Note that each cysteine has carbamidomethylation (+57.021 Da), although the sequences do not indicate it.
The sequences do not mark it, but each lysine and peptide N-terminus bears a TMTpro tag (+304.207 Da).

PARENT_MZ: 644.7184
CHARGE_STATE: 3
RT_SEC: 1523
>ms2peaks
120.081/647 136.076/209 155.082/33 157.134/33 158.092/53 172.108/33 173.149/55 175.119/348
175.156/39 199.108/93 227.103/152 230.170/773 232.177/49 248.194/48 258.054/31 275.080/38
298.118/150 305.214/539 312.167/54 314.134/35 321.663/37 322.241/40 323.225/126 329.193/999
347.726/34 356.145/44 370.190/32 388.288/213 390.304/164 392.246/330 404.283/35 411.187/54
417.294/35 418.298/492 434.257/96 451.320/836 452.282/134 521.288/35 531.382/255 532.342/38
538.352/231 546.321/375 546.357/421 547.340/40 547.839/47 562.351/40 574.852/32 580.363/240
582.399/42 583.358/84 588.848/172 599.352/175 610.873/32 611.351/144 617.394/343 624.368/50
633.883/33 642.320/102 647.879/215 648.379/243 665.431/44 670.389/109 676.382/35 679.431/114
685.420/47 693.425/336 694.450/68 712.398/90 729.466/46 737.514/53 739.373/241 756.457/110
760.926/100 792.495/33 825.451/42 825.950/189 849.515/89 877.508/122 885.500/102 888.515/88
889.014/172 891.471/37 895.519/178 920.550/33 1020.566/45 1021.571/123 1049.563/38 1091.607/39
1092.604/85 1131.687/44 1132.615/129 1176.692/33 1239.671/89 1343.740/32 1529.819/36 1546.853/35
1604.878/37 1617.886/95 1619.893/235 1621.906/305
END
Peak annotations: imm(F) at 120.081, imm(Y) at 136.076, whole tag at 305.214, y(1) at 451.320, y(2) at 538.352, b(4)^2+ at 588.848, b(5)^2+ at 624.368, y(3) at 685.420, b(1) at 737.514, y(4) at 756.457, y(5) at 885.500, b(4) at 1176.692
Possible peptides:
  KFYEAFSK | firm
Modifications: only the fixed ones; Elemental formula: C74[13C]21H145N13[15N]6O22; Measured neutral mass: 1931.133 Da

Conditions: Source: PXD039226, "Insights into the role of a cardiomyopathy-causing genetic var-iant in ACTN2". Origin (species): Mus musculus. Sample details: strain: C57BL/6J; material: embryonic heart ventricle; time: embryonic day 15.5; multiplexed genotypes: wild type and homozygous Actn2 p.Met228Thr (6 each). The digestion used trypsin. Data were collected on Q Exactive HF.